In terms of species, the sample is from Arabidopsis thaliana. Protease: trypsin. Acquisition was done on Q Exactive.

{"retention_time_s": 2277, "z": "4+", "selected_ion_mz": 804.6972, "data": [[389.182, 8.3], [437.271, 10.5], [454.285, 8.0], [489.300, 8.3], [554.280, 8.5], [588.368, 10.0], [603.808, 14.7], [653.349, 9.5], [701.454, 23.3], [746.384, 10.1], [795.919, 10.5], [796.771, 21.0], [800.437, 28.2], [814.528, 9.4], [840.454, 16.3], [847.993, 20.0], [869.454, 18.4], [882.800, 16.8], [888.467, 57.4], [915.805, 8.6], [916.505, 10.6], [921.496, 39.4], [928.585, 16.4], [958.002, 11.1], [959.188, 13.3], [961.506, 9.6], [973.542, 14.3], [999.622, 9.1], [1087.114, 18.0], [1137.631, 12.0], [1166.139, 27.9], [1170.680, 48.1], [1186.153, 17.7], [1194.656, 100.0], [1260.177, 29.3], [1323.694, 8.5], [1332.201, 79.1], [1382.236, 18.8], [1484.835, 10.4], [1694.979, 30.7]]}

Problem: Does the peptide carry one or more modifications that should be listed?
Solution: Nope.

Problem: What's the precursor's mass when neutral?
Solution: Take the m/z, subtract 1.00728, multiply what remains by 4, and you get 3214.760 Da.

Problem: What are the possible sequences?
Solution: {"QIVLVGSMGGTNINHPLNSIGNANILVWKR": 0.99}

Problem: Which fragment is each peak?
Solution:
489.300  y3
588.368  y4
701.454  y5
814.528  y6
928.585  y7
999.622  y8
1170.680  y10
1484.835  y13
1694.979  y15
847.993  y15 2+
973.542  y17 2+
1087.114  y19 2+
1137.631  y20 2+
1166.139  y21 2+
1194.656  y22 2+
796.771  y22 3+
1260.177  y23 2+
840.454  y23 3+
869.454  y24 3+
1332.201  y25 2+
888.467  y25 3+
921.496  y26 3+
959.188  y27 3+
1186.153  y22-NH3 2+
1323.694  y25-NH3 2+
437.271  b4-NH3
958.002  b19-H2O 2+
800.437  precursor-NH3 4+

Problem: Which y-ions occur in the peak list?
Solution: y3, y4, y5, y6, y7, y8, y10, y13, y15, y17, y19, y20, y21, y22, y23, y24, y25, y26 and y27.

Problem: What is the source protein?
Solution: Uncharacterized protein At2g37660, chloroplastic (At2g37660, O80934), residues 199 to 228 (shared; other genes: 3).